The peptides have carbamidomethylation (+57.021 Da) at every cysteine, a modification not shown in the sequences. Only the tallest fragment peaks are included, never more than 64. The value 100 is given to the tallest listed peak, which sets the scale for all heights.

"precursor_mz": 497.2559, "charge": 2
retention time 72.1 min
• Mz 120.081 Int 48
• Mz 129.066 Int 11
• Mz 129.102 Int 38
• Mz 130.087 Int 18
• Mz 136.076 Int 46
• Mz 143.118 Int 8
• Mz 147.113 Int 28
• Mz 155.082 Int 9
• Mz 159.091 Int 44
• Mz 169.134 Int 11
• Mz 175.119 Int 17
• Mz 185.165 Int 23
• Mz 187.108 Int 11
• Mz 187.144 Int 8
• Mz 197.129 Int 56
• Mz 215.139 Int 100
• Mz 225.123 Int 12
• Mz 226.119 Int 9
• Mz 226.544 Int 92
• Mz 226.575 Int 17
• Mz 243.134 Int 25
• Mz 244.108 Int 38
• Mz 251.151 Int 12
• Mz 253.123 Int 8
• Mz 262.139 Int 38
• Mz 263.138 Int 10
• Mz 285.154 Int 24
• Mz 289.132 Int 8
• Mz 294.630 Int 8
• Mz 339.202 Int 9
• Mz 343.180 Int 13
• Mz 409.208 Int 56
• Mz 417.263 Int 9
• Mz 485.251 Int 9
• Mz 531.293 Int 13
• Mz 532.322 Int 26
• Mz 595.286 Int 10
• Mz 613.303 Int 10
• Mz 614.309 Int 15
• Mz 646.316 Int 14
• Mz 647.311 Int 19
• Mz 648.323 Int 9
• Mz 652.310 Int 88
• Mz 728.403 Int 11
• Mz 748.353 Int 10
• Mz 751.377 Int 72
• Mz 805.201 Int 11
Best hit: EIVGWFDK [confident]
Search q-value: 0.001; Protein: S9 family peptidase (CBS1_05300, A0ABX5QRZ7); Organism: Fervidobacterium changbaicum; Residues whose order the peaks leave open: E1-I2
Assignments: 147.113 y1 +K; 262.139 y2 +D; 409.208 y3 +F; 595.286 y4 +W; 652.310 y5 +G; 751.377 y6 +V; 243.134 b2 +EI; 129.102 y1-H2O; 130.087 y1-NH3; 225.123 b2-H2O; 215.139 a2; 244.108 int GW; 120.081 Imm-F; 159.091 Imm-W

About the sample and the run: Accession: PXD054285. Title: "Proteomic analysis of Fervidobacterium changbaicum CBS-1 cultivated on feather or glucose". The sample was obtained from Fervidobacterium changbaicum. Conditions of this sample: strain: CBS-1; genome: CP026721. Protease used: trypsin. The mass spectrometer was Orbitrap Exploris 480.